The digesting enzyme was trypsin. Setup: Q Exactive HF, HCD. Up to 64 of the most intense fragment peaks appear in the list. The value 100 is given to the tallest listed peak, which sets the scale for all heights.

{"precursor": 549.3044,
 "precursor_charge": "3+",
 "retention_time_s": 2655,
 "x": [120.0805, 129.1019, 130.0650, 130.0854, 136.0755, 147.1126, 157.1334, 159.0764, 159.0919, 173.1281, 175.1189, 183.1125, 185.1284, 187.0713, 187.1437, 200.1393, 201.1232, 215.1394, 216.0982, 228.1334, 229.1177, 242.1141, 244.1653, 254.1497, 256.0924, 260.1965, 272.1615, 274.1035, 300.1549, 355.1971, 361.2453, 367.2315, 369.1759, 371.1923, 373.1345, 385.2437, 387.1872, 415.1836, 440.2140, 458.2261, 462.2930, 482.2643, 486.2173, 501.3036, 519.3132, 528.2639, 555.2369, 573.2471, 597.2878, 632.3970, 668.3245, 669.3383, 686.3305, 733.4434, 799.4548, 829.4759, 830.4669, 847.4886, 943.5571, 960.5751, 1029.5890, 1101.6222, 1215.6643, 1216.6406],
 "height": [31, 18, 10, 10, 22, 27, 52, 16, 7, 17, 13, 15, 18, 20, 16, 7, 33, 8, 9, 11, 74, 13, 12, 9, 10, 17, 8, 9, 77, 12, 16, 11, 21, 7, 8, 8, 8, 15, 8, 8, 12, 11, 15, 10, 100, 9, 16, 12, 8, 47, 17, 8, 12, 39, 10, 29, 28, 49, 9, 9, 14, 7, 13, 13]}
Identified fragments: y1 +K at 147.1126; y2 +L at 260.1965; y3 +T at 361.2453; y4 +T at 462.2930; y5 +G at 519.3132; y6 +I at 632.3970; y7 +T at 733.4434; y8 +N at 847.4886; y9 +L at 960.5751; b2 +ID at 229.1177; b3 +A at 300.1549; b5 +ID at 528.2639; b7 +AS at 686.3305; y1-H2O at 129.1019; y1-NH3 at 130.0854; y5-H2O at 501.3036; y8-H2O at 829.4759; y8-NH3 at 830.4669; y10-H2O at 1029.5890; y11-NH3 at 1101.6222; y12-H2O at 1215.6643; y12-NH3 at 1216.6406; b7-H2O at 668.3245; a2 at 201.1232; a3 at 272.1615; internal-AI-CO at 157.1334; internal-AS at 159.0764; internal-AI at 185.1284; internal-DA at 187.0713; internal-TI-CO at 187.1437; internal-LN-CO at 200.1393; internal-TI at 215.1394; internal-NT at 216.0982; internal-LN at 228.1334; internal-DAS-H2O at 256.0924; internal-DAS at 274.1035; internal-AIDA at 371.1923; internal-IDAS at 387.1872; internal-DAID at 415.1836
Proposed peptide: IDAIDASLNTIGTTLK
Reliability: 99%
PTMs: none
Elemental formula: C71H124N18O26
Monoisotopic mass: 1644.8934 Da
Precursor mass error: -1.2 ppm
Share of listed intensity explained: 74%
Observed mass: 1644.891 Da